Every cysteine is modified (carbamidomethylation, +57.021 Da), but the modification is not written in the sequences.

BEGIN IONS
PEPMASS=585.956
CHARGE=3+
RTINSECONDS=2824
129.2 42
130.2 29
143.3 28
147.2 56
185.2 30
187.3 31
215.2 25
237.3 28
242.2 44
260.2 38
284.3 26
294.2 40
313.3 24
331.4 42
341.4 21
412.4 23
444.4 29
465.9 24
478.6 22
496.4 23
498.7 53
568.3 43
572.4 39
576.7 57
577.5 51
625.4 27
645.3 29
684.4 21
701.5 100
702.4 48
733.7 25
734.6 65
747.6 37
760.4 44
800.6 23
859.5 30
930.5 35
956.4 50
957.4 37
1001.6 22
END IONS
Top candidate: VHGW[Oxidation]ETDDVEQIAIK (90%)
PTMs: oxidation on W4
Calculated mass: 1754.8475 Da
Explained intensity: 53%
Fragment assignments: 129.2 = y1-H2O | 147.2 = y1 | 237.3 = b2 | 242.2 = y2-H2O | 260.2 = y2 | 294.2 = b3 | 313.3 = y3-H2O or b5++ | 331.4 = y3 | 412.4 = b7-H2O++ | 444.4 = y4 | 478.6 = b8++ | 572.4 = y5 | 625.4 = b5 | 684.4 = y6-NH3 | 701.5 = y6 | 702.4 = y6 isotope | 760.4 = y13++ | 800.6 = y7 | 956.4 = b8 | 957.4 = b8 isotope

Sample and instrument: Sample species: Arabidopsis thaliana. Sample details: material: seedlings; time: 10 days old. The sample was digested using trypsin. The mass spectrometer was Orbitrap Fusion. Fragments were measured at unit resolution, so match them within 0.5 m/z.